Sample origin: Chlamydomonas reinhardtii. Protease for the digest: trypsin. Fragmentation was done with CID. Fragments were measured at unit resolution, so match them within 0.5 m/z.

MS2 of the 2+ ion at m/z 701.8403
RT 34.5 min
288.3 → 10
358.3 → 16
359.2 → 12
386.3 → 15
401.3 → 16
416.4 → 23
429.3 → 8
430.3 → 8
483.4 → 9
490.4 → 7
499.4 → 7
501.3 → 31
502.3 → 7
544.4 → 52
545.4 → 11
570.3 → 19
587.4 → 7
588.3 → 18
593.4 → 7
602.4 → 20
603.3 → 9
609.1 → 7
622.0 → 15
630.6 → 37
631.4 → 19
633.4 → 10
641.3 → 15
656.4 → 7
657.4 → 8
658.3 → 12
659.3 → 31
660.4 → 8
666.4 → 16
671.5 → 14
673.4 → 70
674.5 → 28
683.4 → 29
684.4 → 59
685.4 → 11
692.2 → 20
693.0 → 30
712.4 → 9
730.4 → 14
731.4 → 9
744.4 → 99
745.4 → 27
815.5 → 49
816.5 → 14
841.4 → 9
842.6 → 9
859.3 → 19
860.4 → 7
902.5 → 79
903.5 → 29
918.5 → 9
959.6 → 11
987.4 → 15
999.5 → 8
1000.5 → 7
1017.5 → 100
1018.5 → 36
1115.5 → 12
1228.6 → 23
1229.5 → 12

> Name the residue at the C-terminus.
R, arginine.

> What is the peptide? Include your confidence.
AAGWDSAAEQQIR
Assignment confidence: very high, 99%

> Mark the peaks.
288.3 y2 | 416.4 y3 | 544.4 y4 | 673.4 y5 | 744.4 y6 | 815.5 y7 | 902.5 y8 | 1017.5 y9 | 602.4 y10(2+) | 666.4 y12(2+) | 386.3 b4 | 501.3 b5 | 588.3 b6 | 659.3 b7 | 730.4 b8 | 859.3 b9 | 987.4 b10 | 1115.5 b11 | 1228.6 b12 | 656.4 y5-17 | 999.5 y9-18 | 593.4 y10-18(2+) | 570.3 b6-18 | 641.3 b7-18 | 712.4 b8-18 | 841.4 b9-18 | 358.3 a4 | 693.0 precursor-18(2+) | 502.3 b5 13C | 545.4 y4 13C | 660.4 b7 13C | 674.5 y5 13C | 745.4 y6 13C | 816.5 y7 13C | 860.4 b9 13C | 903.5 y8 13C | 1018.5 y9 13C | 1229.5 b12 13C

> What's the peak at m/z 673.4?
The m/z 673.4 peak is y5, meaning the last 5 residues (EQQIR), charge 1+.

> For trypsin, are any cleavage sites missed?
Count: 0.